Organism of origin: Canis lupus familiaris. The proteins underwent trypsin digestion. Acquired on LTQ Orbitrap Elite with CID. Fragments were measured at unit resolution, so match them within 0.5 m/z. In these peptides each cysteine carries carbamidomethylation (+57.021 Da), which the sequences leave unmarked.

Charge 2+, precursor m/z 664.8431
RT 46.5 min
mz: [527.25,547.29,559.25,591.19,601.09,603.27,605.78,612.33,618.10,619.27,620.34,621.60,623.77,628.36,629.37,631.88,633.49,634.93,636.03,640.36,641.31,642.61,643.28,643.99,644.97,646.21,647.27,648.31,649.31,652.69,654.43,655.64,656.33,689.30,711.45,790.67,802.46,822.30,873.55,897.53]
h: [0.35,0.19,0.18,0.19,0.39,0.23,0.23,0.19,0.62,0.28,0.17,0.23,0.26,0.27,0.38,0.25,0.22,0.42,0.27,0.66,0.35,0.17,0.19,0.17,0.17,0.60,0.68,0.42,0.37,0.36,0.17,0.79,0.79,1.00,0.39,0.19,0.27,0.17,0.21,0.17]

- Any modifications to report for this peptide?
  Nope.

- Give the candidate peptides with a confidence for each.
  AALEAAIADAEQR (prob. 0.99)

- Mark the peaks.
  689.30  y6
655.64  parent-H2O^2
640.36  b7
711.45  b8
629.37  y12^2
641.31  b7 13C
527.25  b6
802.46  y7
873.55  y8
897.53  b10

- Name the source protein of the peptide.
  Keratin, type II cytoskeletal 8 (KRT8, A0A8C0TLW9), residues 337 to 349; it is shared, with other genes numbering 2.

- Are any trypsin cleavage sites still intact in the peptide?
  Zero.